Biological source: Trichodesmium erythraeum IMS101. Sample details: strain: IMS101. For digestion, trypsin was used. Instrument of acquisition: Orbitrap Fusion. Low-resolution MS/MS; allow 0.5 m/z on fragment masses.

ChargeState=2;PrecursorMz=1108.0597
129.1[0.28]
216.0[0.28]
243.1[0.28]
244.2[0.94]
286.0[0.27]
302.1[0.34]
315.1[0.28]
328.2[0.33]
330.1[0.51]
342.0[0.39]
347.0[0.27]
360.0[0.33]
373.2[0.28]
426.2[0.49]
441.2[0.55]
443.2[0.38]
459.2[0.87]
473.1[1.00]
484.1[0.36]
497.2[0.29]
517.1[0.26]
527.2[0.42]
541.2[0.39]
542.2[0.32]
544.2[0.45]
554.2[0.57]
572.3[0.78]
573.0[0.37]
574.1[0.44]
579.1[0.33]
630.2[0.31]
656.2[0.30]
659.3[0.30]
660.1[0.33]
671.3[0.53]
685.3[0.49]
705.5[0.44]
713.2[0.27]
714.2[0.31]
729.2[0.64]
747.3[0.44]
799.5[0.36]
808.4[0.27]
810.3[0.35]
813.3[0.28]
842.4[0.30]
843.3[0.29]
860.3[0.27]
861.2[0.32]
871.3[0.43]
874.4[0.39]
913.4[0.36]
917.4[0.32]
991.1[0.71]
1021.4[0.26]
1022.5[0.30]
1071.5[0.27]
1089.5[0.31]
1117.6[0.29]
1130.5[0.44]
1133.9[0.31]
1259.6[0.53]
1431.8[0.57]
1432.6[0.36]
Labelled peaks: 244.2 is y_2, 913.4 is y_9, 1130.5 is y_11, 1259.6 is y_12, 630.2 is y_12 2+, 1431.8 is y_14, 243.1 is b_2, 473.1 is b_4, 129.1 is y_1-H2O, 554.2 is b_5-H2O, 330.1 is a_3, 544.2 is a_5, 572.3 is b_5 or y_6, 685.3 is b_6 or y_7, 1432.6 is y_14 13C
Candidates, best first:
1) IEDDVLVTAEGC(cam)EVLTAGVPK - good
Modifications: carbamidomethylation on C12
Calculated monoisotopic mass: 2214.1090 Da
Precursor error: -1.9 ppm
Share of listed intensity explained: 31%
Bond coverage: 7 of 20
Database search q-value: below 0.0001
From protein: Xaa-Pro aminopeptidase (Tery_4599, Q10VZ9)
Protein's organism: Trichodesmium erythraeum
Neutral mass: 2214.105 Da